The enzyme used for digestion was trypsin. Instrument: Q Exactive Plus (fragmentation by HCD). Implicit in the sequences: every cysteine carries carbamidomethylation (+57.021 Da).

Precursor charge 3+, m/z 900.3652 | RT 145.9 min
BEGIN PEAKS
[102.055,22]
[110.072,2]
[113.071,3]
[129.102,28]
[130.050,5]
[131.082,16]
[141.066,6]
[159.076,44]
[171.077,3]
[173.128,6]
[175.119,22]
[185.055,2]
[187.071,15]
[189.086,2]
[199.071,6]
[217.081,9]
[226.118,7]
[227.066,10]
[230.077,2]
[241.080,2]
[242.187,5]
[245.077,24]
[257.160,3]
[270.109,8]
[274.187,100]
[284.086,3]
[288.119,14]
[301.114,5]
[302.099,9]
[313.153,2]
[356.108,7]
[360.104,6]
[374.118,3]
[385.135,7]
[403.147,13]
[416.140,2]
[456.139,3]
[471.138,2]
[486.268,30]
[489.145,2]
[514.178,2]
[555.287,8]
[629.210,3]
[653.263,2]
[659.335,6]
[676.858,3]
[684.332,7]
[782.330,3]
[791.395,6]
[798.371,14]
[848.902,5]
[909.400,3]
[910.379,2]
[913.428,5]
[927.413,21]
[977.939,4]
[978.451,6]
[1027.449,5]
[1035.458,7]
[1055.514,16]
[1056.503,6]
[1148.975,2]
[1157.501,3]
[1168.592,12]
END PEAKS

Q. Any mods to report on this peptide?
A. Yes, the peptide is modified: phosphorylation on S19.

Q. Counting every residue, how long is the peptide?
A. It contains 23 residues.

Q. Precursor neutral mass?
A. The calculation (m/z − 1.00728) × 3 returns 2698.074 Da.

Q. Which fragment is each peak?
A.
y2 274.187
b2 159.076
y4 486.268
ED internal 245.077
y1 175.119
Imm-E 102.055
y8-98 927.413
a2 131.082
y9-98 1055.514
GE internal 187.071
b3 288.119
y7-98 798.371
b4 403.147
y10-98 1168.592
ED-18 internal 227.066
GED internal 302.099
ED-28 internal 217.081
b3-18 270.109
y5-98 555.287
b4-18 385.135
EDE-18 internal 356.108
y18-98^2 1035.458
y6-98 684.332
y14-98^2 791.395
b2-18 141.066
DED internal 360.104
NDA internal 301.114
LK internal 242.187
y16-98^2 913.428
y2-17 257.160
GED-18 internal 284.086
b6-18 629.210
y12-98^2 676.858
EDE internal 374.118
y20-98^2 1157.501
DN internal 230.077
b5-18 514.178
y19^2 1148.975
EDED internal 489.145
DNDA internal 416.140
y5 653.263

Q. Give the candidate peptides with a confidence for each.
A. {"TGEDEDEEDNDALLKENES(ph)PDVR": 0.99}

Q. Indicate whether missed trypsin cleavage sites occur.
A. Missed after K15; count 1.

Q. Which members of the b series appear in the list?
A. b2, b3 and b4.

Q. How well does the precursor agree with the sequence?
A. By calculation the m/z is 900.3662, which means an error of -1.1 ppm.

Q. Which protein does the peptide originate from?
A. THO complex subunit 1 (THOC1, Q96FV9), residues 542 to 564.